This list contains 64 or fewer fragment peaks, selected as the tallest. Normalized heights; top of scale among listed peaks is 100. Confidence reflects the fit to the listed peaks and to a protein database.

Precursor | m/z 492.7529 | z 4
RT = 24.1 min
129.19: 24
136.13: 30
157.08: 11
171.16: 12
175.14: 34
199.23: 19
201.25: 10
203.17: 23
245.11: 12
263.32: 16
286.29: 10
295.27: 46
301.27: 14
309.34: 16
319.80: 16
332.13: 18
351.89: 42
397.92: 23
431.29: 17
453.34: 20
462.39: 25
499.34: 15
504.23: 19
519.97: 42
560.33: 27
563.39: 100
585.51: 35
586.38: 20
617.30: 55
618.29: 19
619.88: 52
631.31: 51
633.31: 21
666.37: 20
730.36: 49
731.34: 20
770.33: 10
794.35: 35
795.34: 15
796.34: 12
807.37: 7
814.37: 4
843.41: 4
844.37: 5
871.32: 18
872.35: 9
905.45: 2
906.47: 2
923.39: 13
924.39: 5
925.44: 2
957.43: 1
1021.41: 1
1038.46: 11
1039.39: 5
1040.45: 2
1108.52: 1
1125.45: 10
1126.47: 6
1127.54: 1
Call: AM(ox)RELLLSDEYAEQKR (confidence 0.99)
Theoretical neutral mass: 1966.9782 Da | Bonds covered: 12 of 15 | Residues the ladder does not order: M2-E4, Q14-K15
Annotation:
imm. Y	136.13
y1-H2O	157.08
y1	175.14
b5++	309.34
y6++	397.92
y3	431.29
y7++	462.39
b4	504.23
y8++	519.97
y4	560.33
y9++	563.39
b5	617.30
b5 isotope	618.29
y10++	619.88
y5	631.31
y15+++	633.31
b6	730.36
b6 isotope	731.34
y6	794.35
y6 isotope	795.34
b7	843.41
y7-H2O	905.45
y7	923.39
y7 isotope	924.39
y8	1038.46
y8 isotope	1039.39
y9	1125.45
y9 isotope	1126.47

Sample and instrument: The enzyme used for digestion was trypsin. These are HCD spectra acquired on Orbitrap Fusion. Low-resolution MS/MS; allow 0.5 m/z on fragment masses.